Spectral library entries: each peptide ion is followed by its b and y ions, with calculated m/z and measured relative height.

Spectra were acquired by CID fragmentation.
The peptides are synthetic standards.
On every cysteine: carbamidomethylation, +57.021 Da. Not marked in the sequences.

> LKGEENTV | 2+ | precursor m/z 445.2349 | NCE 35
219.134 21 y2
242.186 40 b2
299.208 1 b3
333.177 11 y3
386.695 64 b7 2+
428.250 36 b4
462.219 10 y4
557.293 28 b5
591.262 2 y5
648.284 44 y6
671.336 30 b6
772.384 100 b7
776.378 6 y7

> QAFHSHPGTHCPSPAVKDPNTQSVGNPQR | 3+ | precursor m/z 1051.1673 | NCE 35
400.230 3 y3
484.230 2 b4
493.754 1 y9 2+
571.262 7 b5
599.302 3 y11 2+
670.363 3 y6
708.321 4 b6
720.863 6 y13 2+
757.395 6 y7
770.397 2 y14 2+
806.857 2 b15 2+
854.442 7 y16 2+
856.392 3 b16 2+
885.454 3 y8
897.958 2 y17 2+
920.439 2 b17 2+
946.485 13 y18 2+
977.952 18 b18 2+
986.501 3 y9
1026.500 10 y19 2+
1083.500 6 b20 2+
1095.029 2 y20 2+
1100.502 2 b10
1174.064 4 y22 2+
1197.597 100 y11
1222.590 41 y23 2+
1291.120 9 y24 2+
1312.624 19 y12
1334.636 8 y25 2+
1376.636 1 b26 2+
1440.719 7 y13
1539.787 3 y14
1541.670 1 b14
1707.877 2 y16

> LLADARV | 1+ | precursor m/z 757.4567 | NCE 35
274.187 1 y2
345.224 100 y3
413.239 2 b4
460.251 5 y4
484.277 3 b5
531.289 2 y5
640.378 41 b6
644.373 4 y6

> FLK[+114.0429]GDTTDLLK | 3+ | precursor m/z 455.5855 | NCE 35
130.602 2 y2 2+
147.113 8 y1
244.658 3 y4 2+
252.152 11 b3 2+
260.197 9 y2
261.160 30 b2
280.663 4 b4 2+
295.181 16 y5 2+
338.177 33 b5 2+
345.705 33 y6 2+
373.281 27 y3
388.701 42 b6 2+
403.219 4 y7 2+
439.224 18 b7 2+
488.308 100 y4
496.738 14 b8 2+
503.298 9 b3
553.280 51 b9 2+
560.319 10 b4
589.356 64 y5
609.822 16 b10 2+
675.346 20 b5
690.403 21 y6
776.394 9 b6
805.430 1 y7
862.452 3 y8
992.468 1 b8
1105.552 2 b9

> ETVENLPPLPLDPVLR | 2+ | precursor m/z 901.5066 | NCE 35
484.324 8 y4
558.842 9 y10 2+
599.351 3 y5
686.336 16 b6
809.488 34 y7
993.525 11 b9
1019.625 5 y9
1116.678 100 y10
1203.662 2 b11
1229.762 3 y11
1318.689 4 b12
1343.805 2 y12
1627.894 2 b15

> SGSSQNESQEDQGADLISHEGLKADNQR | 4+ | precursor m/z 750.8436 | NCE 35
232.093 2 b3
244.465 2 y6 3+
301.167 3 y8 3+
366.193 2 y6 2+
417.220 7 y3
447.183 5 b5
451.246 9 y8 2+
456.572 1 y12 3+
494.267 6 y13 3+
515.767 2 y9 2+
532.247 4 y4
556.288 3 y15 3+
561.226 3 b6
584.297 7 y10 2+
603.284 7 y5
617.982 9 y17 3+
627.813 34 y11 2+
656.324 25 y18 3+
684.355 38 y12 2+
690.269 13 b7
699.338 27 y19 3+
731.379 7 y6
740.897 14 y13 2+
742.024 57 y20 3+
771.035 21 y21 3+
777.301 3 b8
798.410 46 y14 2+
800.030 6 b23 3+
814.049 12 y22 3+
823.709 1 b24 3+
833.929 14 y15 2+
852.064 100 y23 3+
862.440 79 y16 2+
894.750 10 y24 3+
901.485 2 y8
905.360 3 b9
923.760 49 y25 3+
926.469 14 y17 2+
942.752 2 b27 3+
952.771 12 y26 3+
971.778 1 y27 3+
983.982 22 y18 2+
985.920 3 b19 2+
1030.528 1 y9
1034.402 4 b10
1048.504 16 y19 2+
1050.441 6 b20 2+
1112.533 2 y20 2+
1135.494 1 b22 2+
1149.429 3 b11
1156.049 6 y21 2+
1277.488 3 b12

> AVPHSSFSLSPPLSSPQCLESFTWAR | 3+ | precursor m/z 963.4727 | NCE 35
405.224 1 b4
432.235 4 y3
505.259 1 y8 2+
507.256 2 b10 2+
533.283 11 y4
555.783 3 b11 2+
579.289 1 b6
604.309 2 b12 2+
649.303 1 y10 2+
660.851 4 b13 2+
680.352 7 y5
697.830 31 y11 2+
704.367 10 b14 2+
726.357 3 b7
741.346 7 y12 2+
747.883 6 b15 2+
767.383 13 y6
784.862 5 y13 2+
796.409 2 b16 2+
813.389 6 b8
860.439 5 b17 2+
889.930 6 y15 2+
896.426 14 y7
926.473 13 b9
938.457 100 y16 2+
940.454 14 b18 2+
981.973 10 y17 2+
996.996 5 b19 2+
1009.510 7 y8
1013.505 43 b10
1038.515 2 y18 2+
1061.517 11 b20 2+
1082.031 3 y19 2+
1105.033 7 b21 2+
1110.558 3 b11
1169.541 14 y9
1178.568 4 b22 2+
1199.081 1 y21 2+
1207.611 2 b12
1229.091 8 b23 2+
1242.597 3 y22 2+
1297.599 2 y10
1311.126 2 y23 2+
1320.695 7 b13
1322.131 4 b24 2+
1357.650 5 b25 2+
1359.653 2 y24 2+
1394.652 27 y11
1407.727 4 b14
1409.187 3 y25 2+
1481.684 10 y12
1494.759 11 b15
1568.716 5 y13
1778.853 3 y15

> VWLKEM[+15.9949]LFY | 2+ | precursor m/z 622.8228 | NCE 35
182.081 7 y1
286.155 56 b2
329.150 37 y2
399.239 18 b3
442.234 5 y3
458.752 13 b7 2+
527.334 3 b4
532.286 77 b8 2+
573.289 21 y8 2+
589.269 4 y4
656.377 4 b5
718.312 4 y5
803.412 10 b6
846.407 38 y6
916.496 67 b7
959.491 100 y7
1063.564 33 b8
1145.570 3 y8

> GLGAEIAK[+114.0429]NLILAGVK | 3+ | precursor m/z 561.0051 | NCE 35
171.113 4 b2
187.624 1 y4 2+
228.134 3 b3
244.166 2 y5 2+
246.181 2 y2
299.171 4 b4
300.708 7 y6 2+
303.203 9 y3
357.250 7 y7 2+
374.240 19 y4
414.271 4 y8 2+
427.740 5 b8 2+
428.214 11 b5
484.762 11 b9 2+
487.324 67 y5
535.340 20 y9 2+
541.298 100 b6
570.859 13 y10 2+
597.846 21 b11 2+
600.408 82 y6
612.335 14 b7
627.401 23 y11 2+
654.388 21 b12 2+
689.906 12 b13 2+
691.922 17 y12 2+
713.492 8 y7
718.417 6 b14 2+
727.440 12 y13 2+
755.951 93 y14 2+
767.951 8 b15 2+
827.535 10 y8
854.473 4 b8
968.516 4 b9
1081.600 3 b10

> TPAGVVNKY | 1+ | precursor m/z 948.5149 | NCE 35
310.176 4 y2
327.166 4 b4
424.219 25 y3
426.235 29 b5
523.287 26 y4
525.303 37 b6
622.356 29 y5
639.346 24 b7
679.377 53 y6
750.414 42 y7
767.441 100 b8
847.467 11 y8

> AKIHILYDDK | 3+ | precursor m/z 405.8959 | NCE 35
147.113 4 y1
200.139 3 b2
225.645 5 b4 2+
262.140 39 y2
282.187 6 b5 2+
327.161 2 y5 2+
338.729 15 b6 2+
377.167 2 y3
383.703 5 y6 2+
420.261 3 b7 2+
450.282 17 b4
452.232 3 y7 2+
477.774 100 b8 2+
508.774 35 y8 2+
535.287 15 b9 2+
540.230 18 y4
563.366 6 b5
572.822 5 y9 2+
653.314 14 y5
676.450 3 b6
766.398 4 y6

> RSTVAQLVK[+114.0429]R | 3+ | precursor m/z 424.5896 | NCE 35
175.119 9 y1
209.132 1 y2 2+
222.632 2 b4 2+
244.140 2 b2
258.150 27 b5 2+
315.208 21 y4 2+
322.180 20 b6 2+
345.188 3 b3
378.722 65 b7 2+
414.756 11 y6 2+
417.257 51 y2
444.257 41 b4
515.294 43 b5
516.325 100 y3
549.325 6 b9 2+
629.409 52 y4
643.352 62 b6
756.436 18 b7
757.468 10 y5
855.505 3 b8

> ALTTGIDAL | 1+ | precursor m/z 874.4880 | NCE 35
286.176 1 b3
387.224 5 b4
431.250 2 y4
444.245 7 b5
488.271 15 y5
557.329 37 b6
589.319 34 y6
672.356 49 b7
690.367 40 y7
743.393 100 b8
803.451 9 y8